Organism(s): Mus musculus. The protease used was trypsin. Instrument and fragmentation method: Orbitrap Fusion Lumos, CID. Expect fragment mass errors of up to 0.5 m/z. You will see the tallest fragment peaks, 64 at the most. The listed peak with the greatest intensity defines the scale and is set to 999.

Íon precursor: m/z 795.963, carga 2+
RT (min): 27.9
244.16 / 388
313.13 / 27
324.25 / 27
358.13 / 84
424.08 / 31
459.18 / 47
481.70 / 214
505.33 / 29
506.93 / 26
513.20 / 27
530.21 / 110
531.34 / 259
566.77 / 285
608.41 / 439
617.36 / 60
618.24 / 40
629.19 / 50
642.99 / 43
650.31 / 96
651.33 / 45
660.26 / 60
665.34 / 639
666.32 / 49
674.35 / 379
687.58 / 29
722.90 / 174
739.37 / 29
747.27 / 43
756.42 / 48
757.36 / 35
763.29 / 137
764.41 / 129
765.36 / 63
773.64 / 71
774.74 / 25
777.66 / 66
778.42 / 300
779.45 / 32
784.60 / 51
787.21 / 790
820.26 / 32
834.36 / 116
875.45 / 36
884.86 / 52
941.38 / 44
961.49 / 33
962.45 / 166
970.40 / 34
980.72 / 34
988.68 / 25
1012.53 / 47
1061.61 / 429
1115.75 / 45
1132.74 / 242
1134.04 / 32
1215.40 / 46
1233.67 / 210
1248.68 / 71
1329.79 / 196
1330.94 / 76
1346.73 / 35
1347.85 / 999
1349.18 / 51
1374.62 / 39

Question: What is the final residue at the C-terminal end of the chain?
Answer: Glutamine, symbol Q.

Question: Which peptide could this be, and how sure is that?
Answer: (tmt)-GHLIIAQVATNPQ (prob. 0.99)

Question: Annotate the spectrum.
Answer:
244.16  y(2) +PQ
358.13  y(3) +N
459.18  y(4) +T
530.21  y(5) +A
629.19  y(6) +V
941.38  y(9) +IAQ
424.08  b(2) +(tmt)-GH
650.31  b(4) +LI
763.29  b(5) +I
834.36  b(6) +A
962.45  b(7) +Q
481.70  b(7)²⁺
1061.61  b(8) +V
531.34  b(8)²⁺
1132.74  b(9) +A
566.77  b(9)²⁺
1233.67  b(10) +T
1347.85  b(11) +N
674.35  b(11)²⁺
722.90  b(12)²⁺ +P
513.20  y(5)-NH3
739.37  y(7)-H2O
1115.75  b(9)-NH3
1329.79  b(11)-H2O
787.21  prec-H2O²⁺
651.33  b(4) iso1
1330.94  b(11)-H2O iso1